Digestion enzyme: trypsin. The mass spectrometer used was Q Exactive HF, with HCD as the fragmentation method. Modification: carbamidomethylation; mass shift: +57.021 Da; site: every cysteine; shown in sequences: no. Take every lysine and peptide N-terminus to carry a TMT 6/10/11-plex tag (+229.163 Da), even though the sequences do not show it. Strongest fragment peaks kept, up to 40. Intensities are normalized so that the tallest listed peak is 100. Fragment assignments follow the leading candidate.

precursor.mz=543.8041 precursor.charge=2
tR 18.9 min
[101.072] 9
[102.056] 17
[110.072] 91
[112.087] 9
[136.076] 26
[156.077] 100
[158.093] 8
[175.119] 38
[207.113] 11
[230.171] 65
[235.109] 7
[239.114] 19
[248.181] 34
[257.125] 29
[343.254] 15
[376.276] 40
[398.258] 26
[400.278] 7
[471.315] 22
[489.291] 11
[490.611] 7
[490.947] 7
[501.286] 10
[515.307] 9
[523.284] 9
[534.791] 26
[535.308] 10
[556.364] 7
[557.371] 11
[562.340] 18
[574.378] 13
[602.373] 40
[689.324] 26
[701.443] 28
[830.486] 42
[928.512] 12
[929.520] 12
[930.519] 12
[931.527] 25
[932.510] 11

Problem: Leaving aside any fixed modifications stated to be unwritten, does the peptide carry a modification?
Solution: The answer is no.

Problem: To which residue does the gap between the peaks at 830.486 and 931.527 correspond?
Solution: Observed difference: 101.041. Matching residue: threonine (T). Residue mass: 101.048.

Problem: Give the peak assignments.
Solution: y1 = 156.08 | y2 = 257.13 | b3 = 489.29 | b4 = 602.37 | b5 = 701.44 | b6 = 830.49 | b7 = 931.53 | y2-H2O = 239.11 | a4 = 574.38 | imm E = 102.06 | imm H = 110.07 | cleaved tag = 230.17

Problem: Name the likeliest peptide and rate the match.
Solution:
#1 TTGIVETH (near certain)

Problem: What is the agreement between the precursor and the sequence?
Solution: By calculation the m/z is 543.8033, which means an error of +1.5 ppm.